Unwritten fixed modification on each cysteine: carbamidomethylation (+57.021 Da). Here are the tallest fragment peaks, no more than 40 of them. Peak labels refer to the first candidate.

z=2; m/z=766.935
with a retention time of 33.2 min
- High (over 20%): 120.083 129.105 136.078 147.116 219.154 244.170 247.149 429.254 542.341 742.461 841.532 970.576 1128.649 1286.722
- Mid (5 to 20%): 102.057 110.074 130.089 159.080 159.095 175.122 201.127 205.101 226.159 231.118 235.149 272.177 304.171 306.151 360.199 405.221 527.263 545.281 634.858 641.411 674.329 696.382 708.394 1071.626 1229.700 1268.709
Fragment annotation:
m/z 120.083: immonium F
m/z 129.105: y1-H2O
m/z 130.089: y1-NH3
m/z 147.116: y1
m/z 159.080: internal GT
m/z 201.127: internal VT
m/z 205.101: internal FG
m/z 219.154: a2
m/z 226.159: y2-H2O
m/z 244.170: y2
m/z 247.149: b2
m/z 304.171: b3
m/z 306.151: internal FGT
m/z 405.221: b4
m/z 429.254: y4
m/z 542.341: y5
m/z 545.281: b6-H2O
m/z 641.411: y6
m/z 742.461: y7
m/z 841.532: y8
Peptide matches:
1) VFGTGTKVTVLGQPK selected as M+1	0.90
Modified residues: none

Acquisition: The sample comes from Homo sapiens. Sample details: material: blood plasma; clinical group: obesity; extract: undepleted plasma digest. Which fragmentation method? HCD.